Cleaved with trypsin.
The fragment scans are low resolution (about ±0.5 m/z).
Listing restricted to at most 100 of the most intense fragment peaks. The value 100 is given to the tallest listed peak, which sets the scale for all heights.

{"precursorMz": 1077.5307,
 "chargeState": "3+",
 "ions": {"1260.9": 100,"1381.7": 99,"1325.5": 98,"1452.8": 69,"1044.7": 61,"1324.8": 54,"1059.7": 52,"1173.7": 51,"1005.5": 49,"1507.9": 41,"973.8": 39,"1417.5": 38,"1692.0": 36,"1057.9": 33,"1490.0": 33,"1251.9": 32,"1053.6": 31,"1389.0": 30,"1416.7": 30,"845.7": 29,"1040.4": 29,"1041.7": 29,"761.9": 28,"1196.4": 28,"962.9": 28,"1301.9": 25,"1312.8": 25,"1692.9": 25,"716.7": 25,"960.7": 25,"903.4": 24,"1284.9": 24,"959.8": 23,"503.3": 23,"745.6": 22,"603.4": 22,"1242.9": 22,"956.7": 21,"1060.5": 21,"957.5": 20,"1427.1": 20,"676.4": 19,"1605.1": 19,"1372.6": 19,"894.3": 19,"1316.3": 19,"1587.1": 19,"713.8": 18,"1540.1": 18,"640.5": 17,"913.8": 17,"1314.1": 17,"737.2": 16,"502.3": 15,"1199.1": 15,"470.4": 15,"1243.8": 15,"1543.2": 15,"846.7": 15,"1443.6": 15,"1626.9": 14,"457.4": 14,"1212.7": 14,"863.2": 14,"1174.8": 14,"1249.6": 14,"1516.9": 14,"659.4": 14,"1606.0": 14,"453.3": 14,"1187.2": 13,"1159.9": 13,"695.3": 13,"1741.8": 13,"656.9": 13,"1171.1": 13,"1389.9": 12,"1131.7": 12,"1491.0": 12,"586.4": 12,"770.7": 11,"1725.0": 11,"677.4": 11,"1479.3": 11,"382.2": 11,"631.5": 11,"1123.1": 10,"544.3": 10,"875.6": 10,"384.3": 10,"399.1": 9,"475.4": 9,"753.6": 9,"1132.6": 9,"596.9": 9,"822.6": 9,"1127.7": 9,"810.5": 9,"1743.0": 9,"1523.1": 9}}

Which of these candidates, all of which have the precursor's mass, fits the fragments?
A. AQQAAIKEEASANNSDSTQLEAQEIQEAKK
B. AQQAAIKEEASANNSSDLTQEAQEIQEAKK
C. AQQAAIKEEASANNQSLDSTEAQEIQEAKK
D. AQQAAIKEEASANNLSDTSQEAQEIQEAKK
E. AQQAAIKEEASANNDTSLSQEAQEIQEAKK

The answer is D, AQQAAIKEEASANNLSDTSQEAQEIQEAKK.

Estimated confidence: 0.99
Marked peaks:
m/z 453.3: b5-17
m/z 470.4: b5
m/z 475.4: y4
m/z 603.4: y5
m/z 716.7: y6
m/z 745.6: y13(2+)
m/z 770.7: b15(2+)
m/z 822.6: b8-18
m/z 845.7: y7
m/z 903.4: y16(2+)
m/z 956.7: y8-17 or b19-18(2+)
m/z 973.8: y8
m/z 1044.7: y9
m/z 1127.7: b11
m/z 1131.7: y21(2+)
m/z 1173.7: y10
m/z 1174.8: y10 M+1
m/z 1196.4: y22(2+)
m/z 1260.9: y23(2+)
m/z 1284.9: y11-17 or a13
m/z 1301.9: y11
m/z 1312.8: b13
m/z 1324.8: y24(2+)
m/z 1381.7: y25(2+)
m/z 1389.0: y12
m/z 1389.9: y12 M+1
m/z 1416.7: y26(2+)
m/z 1427.1: b14
m/z 1443.6: b27(2+) or y27-18(2+)
m/z 1490.0: y13
m/z 1491.0: y13 M+1
m/z 1540.1: b15
m/z 1543.2: b29(2+)
m/z 1605.1: y14
m/z 1606.0: y14 M+1
m/z 1626.9: b16
m/z 1692.0: y15
m/z 1692.9: y15 M+1
m/z 1741.8: b17
m/z 1743.0: b17 M+1